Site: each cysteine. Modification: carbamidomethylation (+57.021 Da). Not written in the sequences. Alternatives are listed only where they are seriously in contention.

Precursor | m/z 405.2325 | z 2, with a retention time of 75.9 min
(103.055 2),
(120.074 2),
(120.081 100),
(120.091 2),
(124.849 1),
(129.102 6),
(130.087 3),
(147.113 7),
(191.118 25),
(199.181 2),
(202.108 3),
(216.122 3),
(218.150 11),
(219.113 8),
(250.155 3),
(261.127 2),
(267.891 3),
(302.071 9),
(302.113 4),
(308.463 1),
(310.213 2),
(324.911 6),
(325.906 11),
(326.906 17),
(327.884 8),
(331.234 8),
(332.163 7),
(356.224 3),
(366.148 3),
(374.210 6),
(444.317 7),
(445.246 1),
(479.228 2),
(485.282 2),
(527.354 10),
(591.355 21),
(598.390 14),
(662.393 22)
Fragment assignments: y1 +K (147.113) | y2 +A (218.150) | y3 +L (331.234) | y4 +L (444.317) | y5 +M[Oxidation] (591.355) | y6 +A (662.393) | b2 +FA (219.113) | b3 +M[Oxidation] (366.148) | b4 +L (479.228) | y1-H2O (129.102) | y1-NH3 (130.087) | y5-CH4SO (527.354) | y6-CH4SO (598.390) | a2 (191.118) | M[Oxidation]L internal (261.127) | AM[Oxidation]L internal (332.163) | M[Oxidation]LL internal (374.210) | AM[Oxidation]LL internal (445.246) | imm. F (120.081)
Candidate sequences: {"FAM[Oxidation]LLAK": "99%"}
Molecular formula: C38H64N8O9S
Precursor error: -1.5 ppm
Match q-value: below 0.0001
Observed mass: 808.450 Da
Order not fixed by the main ion series: none

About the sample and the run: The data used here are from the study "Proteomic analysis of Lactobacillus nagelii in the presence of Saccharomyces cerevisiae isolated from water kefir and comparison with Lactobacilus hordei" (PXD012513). Label-free proteomics of water kefir lactic acid bacteria (Lactobacillus nagelii and Lactobacillus hordei) grown alone or in co-culture with Saccharomyces cerevisiae, to predict metabolic exchange between bacteria and yeast. Cultures were grown in water kefir medium for 10 h in triplicate; this dataset holds a single-culture L. hordei run. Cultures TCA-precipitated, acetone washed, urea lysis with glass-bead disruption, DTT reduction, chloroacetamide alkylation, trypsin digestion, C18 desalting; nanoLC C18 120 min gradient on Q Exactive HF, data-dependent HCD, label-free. The sample: organism: Liquorilactobacillus hordei; strain: TMW 1.1822; material: whole culture cells; treatment: none (single culture); time: 10 hour; medium: water kefir medium. Peptides were generated by digestion with trypsin. Instrument and fragmentation method: Q Exactive HF, HCD.